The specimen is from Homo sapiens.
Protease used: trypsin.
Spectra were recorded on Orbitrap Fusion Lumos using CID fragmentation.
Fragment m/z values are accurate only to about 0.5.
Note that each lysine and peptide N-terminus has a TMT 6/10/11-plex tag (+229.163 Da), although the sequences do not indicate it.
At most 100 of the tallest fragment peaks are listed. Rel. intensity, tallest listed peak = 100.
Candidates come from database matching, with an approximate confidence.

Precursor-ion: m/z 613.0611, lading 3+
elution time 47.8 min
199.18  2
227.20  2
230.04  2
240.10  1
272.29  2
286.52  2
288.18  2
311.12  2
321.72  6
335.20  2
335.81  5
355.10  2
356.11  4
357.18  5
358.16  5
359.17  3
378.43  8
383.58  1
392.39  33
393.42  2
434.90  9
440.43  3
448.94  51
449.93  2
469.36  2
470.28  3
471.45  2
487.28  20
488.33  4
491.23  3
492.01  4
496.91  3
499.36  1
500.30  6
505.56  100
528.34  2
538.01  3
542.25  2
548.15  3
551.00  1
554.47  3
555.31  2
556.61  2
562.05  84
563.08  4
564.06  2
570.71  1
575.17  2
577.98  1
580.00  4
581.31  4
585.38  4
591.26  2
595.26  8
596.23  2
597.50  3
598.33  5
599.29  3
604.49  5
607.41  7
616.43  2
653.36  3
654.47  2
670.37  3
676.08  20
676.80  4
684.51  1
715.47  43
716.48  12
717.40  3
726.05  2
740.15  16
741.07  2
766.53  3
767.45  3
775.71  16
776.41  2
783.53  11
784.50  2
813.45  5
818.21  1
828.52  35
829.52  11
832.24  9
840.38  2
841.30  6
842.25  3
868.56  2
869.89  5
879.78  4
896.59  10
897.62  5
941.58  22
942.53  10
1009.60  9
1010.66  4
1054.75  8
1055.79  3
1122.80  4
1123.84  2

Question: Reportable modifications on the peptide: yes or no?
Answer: None.

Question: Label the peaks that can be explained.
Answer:
mz,ion
288.18,y(2) +LR
487.28,y(4) +QA
715.47,y(6) +VE
828.52,y(7) +L
941.58,y(8) +L
1054.75,y(9) +I
670.37,b(4)
783.53,b(5) +L
392.39,b(5)²⁺
896.59,b(6) +I
448.94,b(6)²⁺
1009.60,b(7) +L
505.56,b(7)²⁺
1122.80,b(8) +L
562.05,b(8)²⁺
676.08,b(10)²⁺ +VE
740.15,b(11)²⁺ +Q
775.71,b(12)²⁺ +A
832.24,b(13)²⁺ +L
470.28,y(4)-NH3
598.33,y(5)-H2O
653.36,b(4)-NH3
488.33,y(4) iso1
716.48,y(6) iso1
784.50,b(5) iso1
829.52,y(7) iso1
897.62,b(6) iso1
942.53,y(8) iso1
1010.66,b(7) iso1
1055.79,y(9) iso1
1123.84,b(8) iso1

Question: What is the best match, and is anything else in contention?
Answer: RGQVLILLVEQALR (prob. 99%)

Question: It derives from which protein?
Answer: NBAS subunit of NRZ tethering complex (NBAS, A2RRP1), residues 1280 to 1293.

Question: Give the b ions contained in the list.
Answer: b4, b5, b6, b7, b8, b10, b11, b12 and b13.

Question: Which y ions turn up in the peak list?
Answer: y2, y4, y6, y7, y8 and y9.